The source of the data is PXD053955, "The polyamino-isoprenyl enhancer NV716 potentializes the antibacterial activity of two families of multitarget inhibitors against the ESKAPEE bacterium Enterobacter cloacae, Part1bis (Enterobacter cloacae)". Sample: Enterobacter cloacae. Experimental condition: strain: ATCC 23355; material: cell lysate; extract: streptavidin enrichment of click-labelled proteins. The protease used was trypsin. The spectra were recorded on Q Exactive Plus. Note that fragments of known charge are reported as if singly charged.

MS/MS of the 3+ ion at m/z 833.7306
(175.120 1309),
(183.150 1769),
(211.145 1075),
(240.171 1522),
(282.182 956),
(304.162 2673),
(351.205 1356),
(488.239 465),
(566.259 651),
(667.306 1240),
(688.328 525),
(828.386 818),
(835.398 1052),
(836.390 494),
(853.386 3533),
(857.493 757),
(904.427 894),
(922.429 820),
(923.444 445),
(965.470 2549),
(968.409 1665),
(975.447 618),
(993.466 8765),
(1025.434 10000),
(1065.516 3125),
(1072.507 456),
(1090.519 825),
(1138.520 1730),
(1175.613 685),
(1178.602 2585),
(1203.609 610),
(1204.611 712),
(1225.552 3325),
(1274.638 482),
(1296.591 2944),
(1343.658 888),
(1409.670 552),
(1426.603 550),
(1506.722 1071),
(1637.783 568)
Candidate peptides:
1. SDRDTLFSAPIASLGDWTFDER - 99%
Mods: none
Molecular formula: C110H163N29O38
Calculated mass: 2498.1714 Da
Explained intensity: 81%
Bond coverage: 15 of 21
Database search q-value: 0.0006
Protein match: Carboxy-S-adenosyl-L-methionine synthase (cmoA, A0A7H8UGT7)
Protein's organism: Enterobacter cloacae
Residues the ladder does not order: S1-L6, F19-D20
Peak annotations: 1025.43 [y8], 993.47 [b9], 853.39 [y6], 1225.55 [y10], 1296.59 [y11], 304.16 [y2], 965.47 [a9], 183.15 [internal PI-CO], 1138.52 [y9], 968.41 [y7], 175.12 [y1], 667.31 [y5], 211.15 [internal PI], 1506.72 [y13], 835.40 [b7], 282.18 [internal API], 904.43 [b8-H2O], 1343.66 [b13-H2O], 1090.52 [b10], 922.43 [b8], 1204.61 [b11+i], 1175.61 [a11], 566.26 [y4], 975.45 [b9-H2O], 1203.61 [b11], 1409.67 [y12], 688.33 [b6], 1274.64 [b12], 1072.51 [b10-H2O]